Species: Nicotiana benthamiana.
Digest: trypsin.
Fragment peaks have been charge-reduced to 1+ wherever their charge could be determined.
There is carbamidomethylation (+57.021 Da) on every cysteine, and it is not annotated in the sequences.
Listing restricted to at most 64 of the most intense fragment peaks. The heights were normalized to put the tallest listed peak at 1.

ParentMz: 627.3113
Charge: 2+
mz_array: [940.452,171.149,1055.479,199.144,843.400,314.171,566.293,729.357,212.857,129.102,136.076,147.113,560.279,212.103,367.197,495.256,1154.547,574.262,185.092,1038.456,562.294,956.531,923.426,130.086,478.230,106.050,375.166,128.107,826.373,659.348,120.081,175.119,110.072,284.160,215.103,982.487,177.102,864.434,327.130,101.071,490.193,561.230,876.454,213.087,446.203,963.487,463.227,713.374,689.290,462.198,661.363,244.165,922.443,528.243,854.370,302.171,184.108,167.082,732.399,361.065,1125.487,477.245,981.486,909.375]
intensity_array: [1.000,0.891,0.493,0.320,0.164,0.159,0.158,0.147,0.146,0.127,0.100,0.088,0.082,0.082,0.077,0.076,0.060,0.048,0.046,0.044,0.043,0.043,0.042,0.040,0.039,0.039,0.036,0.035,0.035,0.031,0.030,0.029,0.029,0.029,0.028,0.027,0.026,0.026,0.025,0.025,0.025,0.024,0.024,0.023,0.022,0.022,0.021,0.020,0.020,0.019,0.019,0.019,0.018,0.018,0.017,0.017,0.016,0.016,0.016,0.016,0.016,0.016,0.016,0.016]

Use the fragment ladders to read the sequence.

Precursor neutral mass is 1252.608 Da (m/z 627.3113, charge state 2+).

The y-ion series, read from the C-terminus, with a start of 19.018 (water plus a proton):
y1 147.113: +128.095 = K
y3 367.197: +220.084 = a gap that could be G + Y
y4 495.256: +128.059 = Q
y5 566.293: +71.037 = A
y6 729.357: +163.064 = Y
y7 843.400: +114.043 = N
y8 940.452: +97.052 = P
y9 1055.479: +115.027 = D
y10 1154.547: +99.068 = V
From: last y ion; to: whole peptide (MH+); difference: 99.07 = V

The b ions, taken from the N-terminus, build up from a proton (1.007):
b2 199.144: +198.137 = a mass that would fit V + V
b3 314.171: +115.027 = D

Partial sequence: VVDPNYAQ<220.084>K.

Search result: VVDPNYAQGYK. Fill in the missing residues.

- GY: calculated 220.085, observed 220.084
Whole peptide: calculated 1252.609 Da, measured 1252.608.

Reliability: 99%
Peak assignments:
y1 +K: 147.113
y3 +GY: 367.197
y4 +Q: 495.256
y5 +A: 566.293
y6 +Y: 729.357
y7 +N: 843.400
y8 +P: 940.452
y9 +D: 1055.479
y9^2: 528.243
y10 +V: 1154.547
b2 +VV: 199.144
b3 +D: 314.171
y1-18: 129.102
y1-17: 130.086
y4-18: 477.245
y4-17: 478.230
y7-17: 826.373
y8-17: 923.426
y9-17: 1038.456
a2: 171.149
internal PN-28: 184.108
internal DP-28: 185.092
internal PN: 212.103
internal DP: 213.087
internal VD: 215.103
internal DPN: 327.130
internal PNY: 375.166
internal PNYA: 446.203
internal DPNY: 490.193
internal PNYAQ: 574.262
imm Q: 101.071
imm Y: 136.076